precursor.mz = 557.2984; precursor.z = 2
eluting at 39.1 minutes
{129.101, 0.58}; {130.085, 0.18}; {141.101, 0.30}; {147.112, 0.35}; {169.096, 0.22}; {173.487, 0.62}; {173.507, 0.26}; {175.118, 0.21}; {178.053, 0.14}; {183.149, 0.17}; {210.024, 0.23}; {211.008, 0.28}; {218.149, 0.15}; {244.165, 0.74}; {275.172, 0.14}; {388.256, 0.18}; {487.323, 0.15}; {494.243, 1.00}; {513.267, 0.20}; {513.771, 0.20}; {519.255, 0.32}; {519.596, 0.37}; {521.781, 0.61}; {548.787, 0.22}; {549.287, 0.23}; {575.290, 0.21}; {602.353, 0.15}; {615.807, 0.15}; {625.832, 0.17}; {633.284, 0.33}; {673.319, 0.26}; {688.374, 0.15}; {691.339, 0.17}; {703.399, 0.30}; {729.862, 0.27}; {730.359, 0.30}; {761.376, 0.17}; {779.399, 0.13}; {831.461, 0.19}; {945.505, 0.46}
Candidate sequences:
1. APNQTDVLQK (confidence 99%)
Elemental formula: C47H80N14O17 | Monoisotopic mass: 1112.5826 Da | Mass error: -0.3 ppm | Observed mass: 1112.582 Da | Order not fixed by the main ion series: none
Assignments:
b5-H2O	494.243
y9^2+	521.781
y1-H2O	129.101
y8	945.505
y1	147.112
a2	141.101
y6	703.399
prec-NH3^2+ isotope	549.287
prec-NH3^2+	548.787
b2	169.096
y9-NH3^2+ isotope	513.771
y9-NH3^2+	513.267
y7	831.461
y1-NH3	130.085
y3	388.256
y5	602.353
y4	487.323
y2	275.172

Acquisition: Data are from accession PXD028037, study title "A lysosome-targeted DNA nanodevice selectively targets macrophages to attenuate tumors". The sample comes from Mus musculus. The protein sample was treated with trypsin for digestion. Mass spectrometer: Orbitrap Fusion Lumos. Fragmentation method: HCD.